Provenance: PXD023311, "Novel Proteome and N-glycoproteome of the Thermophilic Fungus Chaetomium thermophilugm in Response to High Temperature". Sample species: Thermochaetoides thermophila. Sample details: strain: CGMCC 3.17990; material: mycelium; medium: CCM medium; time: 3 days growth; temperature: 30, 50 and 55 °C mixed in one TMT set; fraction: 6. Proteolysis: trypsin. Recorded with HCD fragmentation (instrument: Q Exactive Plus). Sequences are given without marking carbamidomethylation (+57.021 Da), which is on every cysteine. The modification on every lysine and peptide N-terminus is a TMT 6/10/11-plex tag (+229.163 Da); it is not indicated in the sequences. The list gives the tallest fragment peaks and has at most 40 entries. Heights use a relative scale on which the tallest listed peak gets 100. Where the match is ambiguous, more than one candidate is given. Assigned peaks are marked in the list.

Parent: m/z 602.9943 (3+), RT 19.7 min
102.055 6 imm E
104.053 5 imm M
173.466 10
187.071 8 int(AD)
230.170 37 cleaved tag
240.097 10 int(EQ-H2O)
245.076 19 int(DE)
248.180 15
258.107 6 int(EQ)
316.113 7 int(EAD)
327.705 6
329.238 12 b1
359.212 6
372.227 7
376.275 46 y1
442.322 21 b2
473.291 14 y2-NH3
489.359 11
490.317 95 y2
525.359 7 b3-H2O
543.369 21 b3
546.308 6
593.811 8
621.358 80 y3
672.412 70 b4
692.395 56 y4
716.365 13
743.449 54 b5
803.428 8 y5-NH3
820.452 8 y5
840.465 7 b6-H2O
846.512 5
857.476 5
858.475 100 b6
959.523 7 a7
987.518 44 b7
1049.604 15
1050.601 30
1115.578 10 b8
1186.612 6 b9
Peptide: VITEADEQAMNK [0.99]
Modified residues: only the fixed ones; Calculated mass: 1805.9599 Da; Source protein: Elongation factor 3 (CTHT_0030910, G0S468); Position in protein: 794-805; Order not shown by the fragments: none